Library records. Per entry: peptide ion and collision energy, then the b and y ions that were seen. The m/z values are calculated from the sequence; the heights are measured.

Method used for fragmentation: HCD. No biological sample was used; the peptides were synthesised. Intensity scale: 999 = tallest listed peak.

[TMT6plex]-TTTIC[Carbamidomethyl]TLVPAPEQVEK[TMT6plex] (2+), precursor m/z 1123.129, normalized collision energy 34
1599.8613, 30 y(12)
1439.8307, 20 y(11)
1338.7831, 40 y(10)
1287.7180, 40 b(10)
1225.6990, 140 y(9)
1126.6306, 999 y(8)
1119.6282, 480 b(8)
1029.5778, 110 y(7)
1020.5597, 609 b(7)
958.5406, 629 y(6)
907.4756, 519 b(6)
861.4879, 30 y(5)
806.4280, 290 b(5)
800.4343, 20 y(12)^2
732.4453, 150 y(4)
646.3973, 300 b(4)
604.3867, 160 y(3)
533.3132, 400 b(3)
505.3183, 360 y(2)
432.2656, 180 b(2)
376.2757, 390 y(1)
331.2179, 170 b(1)

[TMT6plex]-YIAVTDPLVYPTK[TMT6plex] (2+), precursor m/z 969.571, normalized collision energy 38
1364.7664, 20 b(10)
1262.7194, 20 y(9)
1201.7030, 50 b(9)
1161.6716, 20 y(8)
1102.6345, 70 b(8)
1046.6448, 200 y(7)
989.5505, 30 b(7)
949.5920, 10 y(6)
892.4977, 500 b(6)
836.5079, 70 y(5)
777.4708, 90 b(5)
737.4395, 420 y(4)
676.4232, 280 b(4)
577.3547, 589 b(3)
574.3762, 999 y(3)
506.3176, 430 b(2)
477.3234, 60 y(2)
393.2336, 649 b(1)
376.2757, 290 y(1)

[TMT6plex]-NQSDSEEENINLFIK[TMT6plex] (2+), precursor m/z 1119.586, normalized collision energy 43
1262.5334, 420 b(9)
1148.4905, 290 b(8)
1019.4479, 480 b(7)
890.4053, 400 b(6)
761.3627, 190 b(5)
749.5123, 190 y(4)
674.3307, 999 b(4)
636.4282, 370 y(3)
559.3038, 250 b(3)
489.3598, 350 y(2)
472.2717, 370 b(2)
376.2757, 859 y(1)
344.2131, 849 b(1)

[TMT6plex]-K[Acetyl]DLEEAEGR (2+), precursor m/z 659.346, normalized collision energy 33
1143.5731, 20 b(8)
1086.5516, 40 b(7)
957.5090, 30 b(6)
918.4163, 30 y(8)
886.4719, 80 b(5)
803.3893, 90 y(7)
757.4293, 90 b(4)
690.3053, 20 y(6)
628.3867, 70 b(3)
561.2627, 110 y(5)
515.3027, 380 b(2)
443.7396, 30 b(5)^2
432.2201, 270 y(4)
400.2757, 210 b(1)
379.2183, 20 b(4)^2
361.1830, 30 y(3)
232.1404, 999 y(2)
175.1190, 240 y(1)

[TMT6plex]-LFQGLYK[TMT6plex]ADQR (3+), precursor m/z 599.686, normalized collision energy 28
1179.6683, 10 y(8)
951.5501, 10 b(6)
811.9689, 50 b(10)^2
788.4868, 40 b(5)
747.9397, 999 b(9)^2
727.9013, 70 y(10)^2
690.4262, 40 b(8)^2
675.4027, 50 b(4)
654.9077, 70 b(7)^2
654.3671, 20 y(9)^2
618.3813, 30 b(3)
590.3378, 20 y(8)^2
490.3227, 40 b(2)
343.2543, 80 b(1)
303.1775, 789 y(2)
175.1190, 60 y(1)

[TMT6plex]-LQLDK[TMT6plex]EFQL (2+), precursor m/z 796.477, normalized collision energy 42
1249.6990, 120 y(8)
1121.6404, 100 y(7)
1008.5563, 190 y(6)
893.5294, 410 y(5)
730.9293, 140 b(8)^2
699.4238, 999 b(4)
666.9000, 200 b(7)^2
593.3658, 569 b(6)^2
584.3969, 250 b(3)
528.8445, 160 b(5)^2
471.3128, 859 b(2)
343.2543, 869 b(1)

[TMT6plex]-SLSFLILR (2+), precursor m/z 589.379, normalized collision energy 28
1003.6389, 330 b(7)
890.5549, 889 b(6)
861.5557, 180 y(7)
777.4708, 899 b(5)
748.4716, 180 y(6)
664.3867, 450 b(4)
661.4396, 60 y(5)
517.3184, 130 b(3)
514.3712, 40 y(4)
430.2863, 110 b(2)
401.2871, 30 y(3)
317.2022, 190 b(1)
288.2030, 60 y(2)
175.1190, 999 y(1)

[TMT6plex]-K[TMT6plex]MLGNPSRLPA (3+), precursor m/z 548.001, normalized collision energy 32
811.4421, 250 y(8)
640.3777, 250 y(6)
501.8122, 999 b(5)^2
416.2800, 500 b(3)^2
359.7379, 250 b(2)^2
294.2177, 250 b(1)^2
187.1077, 500 y(2)

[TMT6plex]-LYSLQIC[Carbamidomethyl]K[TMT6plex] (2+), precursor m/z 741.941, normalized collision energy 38
1140.6284, 460 y(7)
1107.6069, 90 b(7)
977.5651, 430 y(6)
947.5764, 240 b(6)
890.5331, 190 y(5)
834.4922, 689 b(5)
777.4490, 410 y(4)
706.4337, 350 b(4)
649.3904, 589 y(3)
593.3496, 659 b(3)
536.3064, 849 y(2)
506.3176, 569 b(2)
376.2757, 859 y(1)
343.2543, 999 b(1)

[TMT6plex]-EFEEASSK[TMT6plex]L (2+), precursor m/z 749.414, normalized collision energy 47
1009.4676, 30 b(7)
922.4355, 80 b(6)
863.5035, 40 y(6)
835.4035, 170 b(5)
764.3664, 430 b(4)
734.4610, 70 y(5)
663.4238, 100 y(4)
635.3238, 470 b(3)
576.3918, 100 y(3)
506.2812, 310 b(2)
489.3598, 140 y(2)
359.2128, 999 b(1)
332.2156, 90 y(4)^2

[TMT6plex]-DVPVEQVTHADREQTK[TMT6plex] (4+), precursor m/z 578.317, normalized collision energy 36
1097.6040, 30 b(8)
996.5563, 40 b(7)
933.9972, 30 y(14)^2
897.4879, 250 b(6)
890.5257, 30 y(5)
885.4708, 40 y(13)^2
835.9366, 200 y(12)^2
788.9177, 60 b(12)^2
771.4153, 430 y(11)^2
769.4293, 390 b(5)
734.4246, 30 y(4)
707.3860, 390 y(10)^2
657.8518, 999 y(9)^2
656.0234, 10 y(15)^3
653.3536, 20 b(10)^2
640.3867, 549 b(4)
623.0005, 30 y(14)^3
617.8351, 10 b(9)^2
607.3279, 609 y(8)^2
605.3820, 30 y(3)
569.2951, 30 b(13)^3
541.3184, 80 b(3)
538.7985, 450 y(7)^2
526.2809, 90 b(12)^3
514.6126, 20 y(11)^3
477.3234, 50 y(2)
471.9264, 40 y(10)^3
445.7665, 140 y(5)^2
444.2656, 799 b(2)
438.9036, 120 y(9)^3
405.2211, 190 y(8)^3
376.2757, 130 y(1)
345.1971, 110 b(1)

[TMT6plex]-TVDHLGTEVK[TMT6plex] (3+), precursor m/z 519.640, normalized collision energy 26
875.5400, 71 y(6)
762.4559, 785 y(5)
705.4344, 214 y(4)
682.3721, 500 b(4)
604.3867, 214 y(3)
591.3218, 214 b(9)^2
545.3132, 285 b(3)
541.7876, 357 b(8)^2
506.8031, 71 y(7)^2
477.2663, 143 b(7)^2
475.3441, 285 y(2)
438.2736, 71 y(6)^2
426.7425, 357 b(6)^2
398.2318, 428 b(5)^2
376.2757, 357 y(1)
341.6897, 999 b(4)^2

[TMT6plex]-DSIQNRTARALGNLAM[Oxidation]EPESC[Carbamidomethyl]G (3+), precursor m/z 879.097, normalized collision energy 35
1157.0946, 65 b(19)^2
979.5256, 82 b(16)^2
906.0079, 295 b(15)^2
870.4893, 295 b(14)^2
813.9473, 311 b(13)^2
787.4147, 115 b(5)
756.9258, 131 b(12)^2
728.4151, 82 b(11)^2
673.3718, 180 b(4)
636.3545, 197 b(9)^2
558.3040, 49 b(8)^2
549.1973, 819 y(5)
545.3132, 246 b(3)
522.7854, 49 b(7)^2
472.2616, 164 b(6)^2
452.1446, 49 y(4)
432.2292, 229 b(2)
345.1971, 720 b(1)
323.1020, 639 y(3)
236.0699, 999 y(2)